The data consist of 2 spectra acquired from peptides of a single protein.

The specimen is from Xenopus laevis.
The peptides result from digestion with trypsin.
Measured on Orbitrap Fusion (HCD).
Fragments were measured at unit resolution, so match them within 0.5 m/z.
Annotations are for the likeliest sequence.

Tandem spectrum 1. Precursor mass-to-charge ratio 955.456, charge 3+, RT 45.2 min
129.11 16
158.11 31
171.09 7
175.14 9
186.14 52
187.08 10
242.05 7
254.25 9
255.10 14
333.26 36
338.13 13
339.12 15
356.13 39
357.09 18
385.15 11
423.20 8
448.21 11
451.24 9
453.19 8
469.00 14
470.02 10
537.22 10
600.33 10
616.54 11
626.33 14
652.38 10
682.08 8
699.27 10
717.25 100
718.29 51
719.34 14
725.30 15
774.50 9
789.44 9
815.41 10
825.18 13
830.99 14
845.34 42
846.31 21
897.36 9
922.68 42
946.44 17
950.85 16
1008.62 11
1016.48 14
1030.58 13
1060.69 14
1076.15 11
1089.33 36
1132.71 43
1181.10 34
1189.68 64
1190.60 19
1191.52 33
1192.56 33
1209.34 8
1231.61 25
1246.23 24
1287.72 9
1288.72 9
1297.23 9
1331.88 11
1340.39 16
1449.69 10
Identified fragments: 129.11 y1-H2O | 158.11 a2 | 186.14 b2 | 255.10 b3-H2O | 333.26 y2 | 356.13 b4-H2O | 423.20 y7++ | 448.21 y3 | 616.54 y11++ | 682.08 y12++ | 699.27 y6-H2O or b14-H2O++ | 717.25 y6 | 718.29 y6 iso1 | 725.30 y13++ | 789.44 y14++ | 815.41 b9-NH3 | 825.18 y15++ | 845.34 y7 | 846.31 y7 iso1 | 1060.69 y19++ | 1089.33 y20++ | 1132.71 y21++ | 1189.68 y22++ | 1209.34 b24++ | 1231.61 y11 | 1246.23 y23++ | 1287.72 b13 or y24-H2O++ | 1340.39 y25++ | 1449.69 y13
Proposed peptide: NASTINSGSQQQAQSMSSVIKPGDDWK
Posterior probability: 0.99

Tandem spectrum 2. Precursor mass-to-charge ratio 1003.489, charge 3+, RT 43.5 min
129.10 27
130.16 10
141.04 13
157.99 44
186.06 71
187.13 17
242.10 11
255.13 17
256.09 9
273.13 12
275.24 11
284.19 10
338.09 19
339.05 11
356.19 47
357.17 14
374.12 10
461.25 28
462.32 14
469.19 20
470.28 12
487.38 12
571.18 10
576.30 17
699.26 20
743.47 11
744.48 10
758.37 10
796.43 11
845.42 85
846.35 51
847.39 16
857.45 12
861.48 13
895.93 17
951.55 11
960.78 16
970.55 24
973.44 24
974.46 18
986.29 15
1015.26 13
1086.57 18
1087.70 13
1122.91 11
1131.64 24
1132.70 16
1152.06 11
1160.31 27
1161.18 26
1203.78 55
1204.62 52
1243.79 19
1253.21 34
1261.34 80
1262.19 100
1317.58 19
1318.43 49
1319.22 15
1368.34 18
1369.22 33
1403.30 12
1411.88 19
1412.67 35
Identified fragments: 129.10 y1-H2O | 157.99 a2 | 186.06 b2 | 255.13 b3-H2O | 273.13 b3 | 275.24 y2 | 356.19 b4-H2O | 357.17 b4-H2O iso1 | 374.12 b4 | 461.25 y3 | 469.19 b5-H2O | 487.38 b5 or y8++ | 576.30 y4 | 699.26 b14-H2O++ | 845.42 y7 | 846.35 y7 iso1 | 861.48 y15++ | 973.44 y8 | 974.46 y8 iso1 | 1086.57 y9 | 1087.70 y9 iso1 | 1261.34 y23++ | 1318.43 y24++ | 1403.30 y26-H2O++ | 1412.67 y26++
Proposed peptide: NASTINSGSQQQAQSM[+15.9949]SSVIKPGDDWKK
Posterior probability: 0.99

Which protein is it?
RNA helicase (ddx6.S, A0A310UBP8).

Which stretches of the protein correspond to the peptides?
NASTINSGSQQQAQSMSSVIKPGDDWK (46-72), NASTINSGSQQQAQSMSSVIKPGDDWKK (46-73).

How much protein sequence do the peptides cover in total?
The covered part amounts to 28 of 481 residues (6%).